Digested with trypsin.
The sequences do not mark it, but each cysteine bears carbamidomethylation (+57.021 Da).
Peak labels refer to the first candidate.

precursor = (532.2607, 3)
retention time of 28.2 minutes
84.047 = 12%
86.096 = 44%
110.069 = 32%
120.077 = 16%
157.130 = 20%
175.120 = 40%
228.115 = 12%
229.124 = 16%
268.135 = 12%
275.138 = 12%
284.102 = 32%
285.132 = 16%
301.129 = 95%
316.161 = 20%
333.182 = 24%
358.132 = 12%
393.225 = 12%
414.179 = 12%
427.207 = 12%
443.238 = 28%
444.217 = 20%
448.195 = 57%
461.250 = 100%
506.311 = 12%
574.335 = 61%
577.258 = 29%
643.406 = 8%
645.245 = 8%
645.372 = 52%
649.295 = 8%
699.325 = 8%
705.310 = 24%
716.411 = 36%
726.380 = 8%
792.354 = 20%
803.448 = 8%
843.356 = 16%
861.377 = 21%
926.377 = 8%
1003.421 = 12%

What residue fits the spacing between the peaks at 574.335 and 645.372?
The gap is 71.037, which matches alanine (A), residue mass 71.037.

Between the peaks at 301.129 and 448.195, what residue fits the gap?
Gap 147.066: phenylalanine (F), residue mass 147.068.

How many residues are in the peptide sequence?
14 amino acid residues.

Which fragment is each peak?
175.12: y1, 333.18: y3, 461.25: y4, 574.34: y5, 645.37: y6, 716.41: y7, 803.45: y8, 301.13: b2, 448.20: b3, 577.26: b4, 705.31: b5, 792.35: b6, 229.12: y2-NH3, 316.16: y3-NH3, 443.24: y4-H2O, 444.22: y4-NH3, 393.23: y8-H2O++, 861.38: b7-H2O, 1003.42: b9-H2O, 285.13: int HF, 414.18: int HFE, 84.05: imm(E-H2O), 86.10: imm(L/I), 110.07: imm(H)

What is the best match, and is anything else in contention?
{"YHFEQSSAAIQSAR": 0.99}

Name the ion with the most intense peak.
The ion observed at m/z 461.250 is y4. It represents the last 4 residues (QSAR), charge 1+.

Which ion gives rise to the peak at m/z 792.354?
Ion b6 is the peak at m/z 792.354: the first 6 residues (YHFEQS), charge 1+.

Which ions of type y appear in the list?
y1, y3, y4, y5, y6, y7 and y8.